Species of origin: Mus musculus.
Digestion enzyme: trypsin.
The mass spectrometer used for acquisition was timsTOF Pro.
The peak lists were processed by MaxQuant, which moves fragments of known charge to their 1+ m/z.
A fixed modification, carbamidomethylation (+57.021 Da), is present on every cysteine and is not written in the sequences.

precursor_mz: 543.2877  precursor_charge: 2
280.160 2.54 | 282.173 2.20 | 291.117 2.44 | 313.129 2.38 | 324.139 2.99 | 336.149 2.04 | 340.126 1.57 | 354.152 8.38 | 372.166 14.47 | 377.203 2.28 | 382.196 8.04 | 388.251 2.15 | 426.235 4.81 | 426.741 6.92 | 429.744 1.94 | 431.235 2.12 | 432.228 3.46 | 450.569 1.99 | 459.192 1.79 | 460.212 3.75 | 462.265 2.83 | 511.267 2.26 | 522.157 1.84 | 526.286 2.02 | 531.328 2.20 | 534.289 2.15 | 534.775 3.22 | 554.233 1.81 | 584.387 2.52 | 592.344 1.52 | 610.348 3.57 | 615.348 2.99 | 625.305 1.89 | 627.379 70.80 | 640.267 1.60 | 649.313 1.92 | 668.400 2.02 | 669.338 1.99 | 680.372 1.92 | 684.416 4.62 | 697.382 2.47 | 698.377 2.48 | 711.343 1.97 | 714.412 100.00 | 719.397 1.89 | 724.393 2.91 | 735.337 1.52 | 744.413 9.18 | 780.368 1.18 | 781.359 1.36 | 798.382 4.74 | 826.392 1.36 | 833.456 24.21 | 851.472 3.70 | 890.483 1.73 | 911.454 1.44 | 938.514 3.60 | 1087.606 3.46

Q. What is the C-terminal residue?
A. Arginine [R].

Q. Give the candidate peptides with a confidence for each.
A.
1) FSHSPIELR, probability 99%

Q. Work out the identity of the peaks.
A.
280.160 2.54 none | 282.173 2.20 none | 291.117 2.44 none | 313.129 2.38 none | 324.139 2.99 none | 336.149 2.04 none | 340.126 1.57 none | 354.152 8.38 b3-H2O | 372.166 14.47 b3 | 377.203 2.28 none | 382.196 8.04 none | 388.251 2.15 none | 426.235 4.81 y7++ | 426.741 6.92 none | 429.744 1.94 none | 431.235 2.12 none | 432.228 3.46 none | 450.569 1.99 none | 459.192 1.79 b4 | 460.212 3.75 none | 462.265 2.83 none | 511.267 2.26 none | 522.157 1.84 none | 526.286 2.02 none | 531.328 2.20 none | 534.289 2.15 precursor-H2O++ | 534.775 3.22 precursor-NH3++ | 554.233 1.81 none | 584.387 2.52 none | 592.344 1.52 none | 610.348 3.57 y5-NH3 | 615.348 2.99 none | 625.305 1.89 none | 627.379 70.80 y5 | 640.267 1.60 none | 649.313 1.92 none | 668.400 2.02 none | 669.338 1.99 b6 | 680.372 1.92 none | 684.416 4.62 none | 697.382 2.47 y6-NH3 | 698.377 2.48 none | 711.343 1.97 none | 714.412 100.00 y6 | 719.397 1.89 none | 724.393 2.91 none | 735.337 1.52 none | 744.413 9.18 none | 780.368 1.18 b7-H2O | 781.359 1.36 none | 798.382 4.74 b7 | 826.392 1.36 none | 833.456 24.21 y7-H2O | 851.472 3.70 y7 | 890.483 1.73 none | 911.454 1.44 b8 | 938.514 3.60 y8 | 1087.606 3.46 none